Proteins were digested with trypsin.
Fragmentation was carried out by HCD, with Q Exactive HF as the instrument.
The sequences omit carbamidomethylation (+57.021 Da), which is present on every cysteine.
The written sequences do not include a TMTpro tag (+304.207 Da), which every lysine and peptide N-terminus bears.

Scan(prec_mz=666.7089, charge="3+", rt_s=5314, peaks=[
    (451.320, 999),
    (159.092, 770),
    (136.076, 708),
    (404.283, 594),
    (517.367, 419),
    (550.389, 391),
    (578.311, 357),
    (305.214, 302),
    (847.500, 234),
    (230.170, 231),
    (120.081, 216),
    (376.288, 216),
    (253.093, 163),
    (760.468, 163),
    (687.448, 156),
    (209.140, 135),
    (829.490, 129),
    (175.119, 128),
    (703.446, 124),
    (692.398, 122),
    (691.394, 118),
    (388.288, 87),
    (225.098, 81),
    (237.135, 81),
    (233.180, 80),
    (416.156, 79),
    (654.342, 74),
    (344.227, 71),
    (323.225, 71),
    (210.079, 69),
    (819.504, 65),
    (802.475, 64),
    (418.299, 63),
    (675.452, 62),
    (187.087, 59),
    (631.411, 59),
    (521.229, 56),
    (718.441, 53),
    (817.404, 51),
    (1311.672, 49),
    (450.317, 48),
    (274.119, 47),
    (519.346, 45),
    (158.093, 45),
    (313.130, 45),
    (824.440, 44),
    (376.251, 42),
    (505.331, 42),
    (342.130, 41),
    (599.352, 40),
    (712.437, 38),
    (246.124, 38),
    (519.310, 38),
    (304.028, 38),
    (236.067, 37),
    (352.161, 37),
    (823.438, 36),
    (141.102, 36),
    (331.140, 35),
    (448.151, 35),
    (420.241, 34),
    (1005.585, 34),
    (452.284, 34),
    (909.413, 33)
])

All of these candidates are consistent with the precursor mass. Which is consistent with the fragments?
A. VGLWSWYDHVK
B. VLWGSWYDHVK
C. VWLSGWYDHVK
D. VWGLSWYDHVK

Option B. How many b and y ions does each candidate match? 9 for A, 11 for B, 9 for C and 9 for D.

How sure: 0.99
Identified fragments:
y1: 451.320
imm W: 159.092
imm Y: 136.076
b1: 404.283
b2: 517.367
y2: 550.389
whole tag: 305.214
b5: 847.500
a1: 376.288
int. DH: 253.093
b4: 760.468
y3: 687.448
int. HV-CO: 209.140
b5-H2O: 829.490
b3: 703.446
int. DH-CO: 225.098
int. HV: 237.135
int. YDH: 416.156
y3^2: 344.227
a5: 819.504
y4: 802.475
a3: 675.452
b8: 1311.672
int. SW: 274.119
int. WGS-H2O: 313.130
int. SW-CO: 246.124
int. DHV: 352.161
int. WGS: 331.140